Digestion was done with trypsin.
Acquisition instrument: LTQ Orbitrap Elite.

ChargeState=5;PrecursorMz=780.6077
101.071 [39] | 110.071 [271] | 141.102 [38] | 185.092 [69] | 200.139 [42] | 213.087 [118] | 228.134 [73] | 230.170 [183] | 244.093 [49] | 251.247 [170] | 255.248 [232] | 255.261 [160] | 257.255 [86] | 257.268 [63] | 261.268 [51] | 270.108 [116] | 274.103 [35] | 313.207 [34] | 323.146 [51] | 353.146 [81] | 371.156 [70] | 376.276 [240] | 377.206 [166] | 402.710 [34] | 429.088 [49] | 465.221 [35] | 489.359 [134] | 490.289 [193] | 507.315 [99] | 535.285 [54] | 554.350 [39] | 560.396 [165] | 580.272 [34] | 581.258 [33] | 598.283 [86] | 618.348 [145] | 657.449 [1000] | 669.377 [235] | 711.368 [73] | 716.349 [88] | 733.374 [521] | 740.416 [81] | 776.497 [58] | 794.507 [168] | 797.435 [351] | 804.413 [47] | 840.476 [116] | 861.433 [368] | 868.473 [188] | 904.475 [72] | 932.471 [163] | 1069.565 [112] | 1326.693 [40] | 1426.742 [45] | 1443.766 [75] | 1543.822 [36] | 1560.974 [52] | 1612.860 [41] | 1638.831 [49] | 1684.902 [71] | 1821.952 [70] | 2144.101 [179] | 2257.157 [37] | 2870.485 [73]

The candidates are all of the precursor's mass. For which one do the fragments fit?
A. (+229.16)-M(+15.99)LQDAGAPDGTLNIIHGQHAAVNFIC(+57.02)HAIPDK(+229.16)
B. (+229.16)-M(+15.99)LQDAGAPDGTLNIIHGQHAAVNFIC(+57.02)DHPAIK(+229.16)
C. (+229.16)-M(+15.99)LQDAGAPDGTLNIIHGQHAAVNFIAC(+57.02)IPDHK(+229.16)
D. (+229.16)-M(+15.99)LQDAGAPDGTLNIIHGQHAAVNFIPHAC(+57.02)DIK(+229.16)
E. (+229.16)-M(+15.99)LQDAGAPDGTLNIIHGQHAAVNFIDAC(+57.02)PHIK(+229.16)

The answer is B. Compare the matched b and y ions: 16 for A, 19 for B, 16 for C, 17 for D and 17 for E.

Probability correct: 0.99
Peak annotations:
376.276 y1 +K(+229.16)
489.359 y2 +I
560.396 y3 +A
657.449 y4 +P
794.507 y5 +H
1069.565 y7 +C(+57.02)D
535.285 y7²⁺
1443.766 y10 +NFI
1684.902 y13 +AAV
1821.952 y14 +H
2144.101 y17 +HGQ
2870.485 y24
377.206 b1 +(+229.16)-M(+15.99)
490.289 b2 +L
618.348 b3 +Q
733.374 b4 +D
804.413 b5 +A
861.433 b6 +G
932.471 b7 +A
1426.742 y10-NH3
554.350 b3-CH4SO
669.377 b4-CH4SO
716.349 b4-NH3
740.416 b5-CH4SO
797.435 b6-CH4SO
868.473 b7-CH4SO
904.475 a7
185.092 PD-CO internal
200.139 LN-CO internal
213.087 PD internal
228.134 LN internal
244.093 QD internal
270.108 PDG internal
274.103 DGT internal
323.146 HGQ internal
371.156 PDGT internal
598.283 PDGTLN internal
101.071 immonium Q
110.071 immonium H
230.170 intact tag